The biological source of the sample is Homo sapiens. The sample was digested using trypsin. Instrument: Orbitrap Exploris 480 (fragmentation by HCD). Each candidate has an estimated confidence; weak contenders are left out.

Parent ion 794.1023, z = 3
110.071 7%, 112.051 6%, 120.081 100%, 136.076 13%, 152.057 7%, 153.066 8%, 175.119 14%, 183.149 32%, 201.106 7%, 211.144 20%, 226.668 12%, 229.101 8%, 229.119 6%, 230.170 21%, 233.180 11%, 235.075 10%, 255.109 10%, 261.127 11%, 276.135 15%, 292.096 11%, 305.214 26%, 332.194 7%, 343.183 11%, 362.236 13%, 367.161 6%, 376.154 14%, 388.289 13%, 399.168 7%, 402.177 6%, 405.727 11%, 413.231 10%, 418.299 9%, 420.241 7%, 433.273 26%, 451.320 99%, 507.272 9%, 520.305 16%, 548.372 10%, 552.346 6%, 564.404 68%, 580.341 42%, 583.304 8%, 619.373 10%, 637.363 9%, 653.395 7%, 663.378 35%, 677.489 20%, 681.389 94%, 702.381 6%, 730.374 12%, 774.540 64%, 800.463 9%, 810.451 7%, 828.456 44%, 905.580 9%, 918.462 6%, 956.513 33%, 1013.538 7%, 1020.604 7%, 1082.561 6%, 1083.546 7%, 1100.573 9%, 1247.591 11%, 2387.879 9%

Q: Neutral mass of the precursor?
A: 2379.285 Da. Working: subtract the proton mass 1.00728 from the m/z, then multiply by 3.

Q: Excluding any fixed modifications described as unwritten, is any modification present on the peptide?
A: Yes, this peptide has a TMTpro tag on the N-terminus, oxidation on M9 and a TMTpro tag on K16.

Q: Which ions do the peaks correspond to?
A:
immonium F: 120.08
internal PL-CO: 183.15
internal MP-CO: 201.11
internal PL: 211.14
internal MP: 229.10
internal ID: 229.12
internal SM[Oxidation]: 235.08
internal M[Oxidation]I: 261.13
internal FQ: 276.14
internal GSM[Oxidation]: 292.10
cleaved tag: 305.21
b1: 362.24
internal M[Oxidation]ID: 376.15
b2: 433.27
y1: 451.32
a3: 552.35
y2: 564.40
b3: 580.34
a4: 653.40
b4-H2O: 663.38
y3: 677.49
b4: 681.39
y4: 774.54
a5: 800.46
b5-H2O: 810.45
b5: 828.46
y5: 905.58
b6: 956.51
b7: 1013.54
y6: 1020.60
b8-H2O: 1082.56
b8-NH3: 1083.55
b8: 1100.57

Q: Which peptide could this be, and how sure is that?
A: [TMTpro]-GAFTFQGSM[Oxidation]IDMPLLK[TMTpro], 99%

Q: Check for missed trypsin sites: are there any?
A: None were missed.

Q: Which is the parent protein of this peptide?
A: Citramalyl-CoA lyase, mitochondrial (CLYBL, Q8N0X4), residues 310 to 325.

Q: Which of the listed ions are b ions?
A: b1, b2, b3, b4, b5, b6, b7 and b8.

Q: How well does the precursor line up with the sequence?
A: The error is +1.0 ppm relative to the theoretical m/z of 794.1015.